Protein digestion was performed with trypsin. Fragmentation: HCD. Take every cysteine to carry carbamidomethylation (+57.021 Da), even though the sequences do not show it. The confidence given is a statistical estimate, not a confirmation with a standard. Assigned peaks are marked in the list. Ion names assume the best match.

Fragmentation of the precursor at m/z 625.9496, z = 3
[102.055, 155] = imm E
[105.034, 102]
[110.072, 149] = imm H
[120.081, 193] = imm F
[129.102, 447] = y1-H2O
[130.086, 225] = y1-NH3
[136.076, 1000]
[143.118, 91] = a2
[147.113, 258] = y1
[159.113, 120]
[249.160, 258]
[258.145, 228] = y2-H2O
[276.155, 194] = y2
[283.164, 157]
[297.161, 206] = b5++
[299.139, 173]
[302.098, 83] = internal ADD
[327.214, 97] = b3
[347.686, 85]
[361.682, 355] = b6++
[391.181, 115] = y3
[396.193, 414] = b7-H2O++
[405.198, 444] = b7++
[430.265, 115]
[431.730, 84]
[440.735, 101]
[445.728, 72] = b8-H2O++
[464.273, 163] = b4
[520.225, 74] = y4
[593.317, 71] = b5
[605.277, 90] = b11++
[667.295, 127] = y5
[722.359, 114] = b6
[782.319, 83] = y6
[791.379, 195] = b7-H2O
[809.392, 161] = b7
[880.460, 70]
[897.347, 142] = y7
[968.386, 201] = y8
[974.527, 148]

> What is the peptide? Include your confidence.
{"VARHEESVADDFEDEK": 0.99}

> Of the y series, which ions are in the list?
y1, y2, y3, y4, y5, y6, y7 and y8.

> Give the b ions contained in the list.
b3, b4, b5, b6, b7 and b11.

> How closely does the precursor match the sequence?
Expected m/z 625.9500; deviation -0.7 ppm.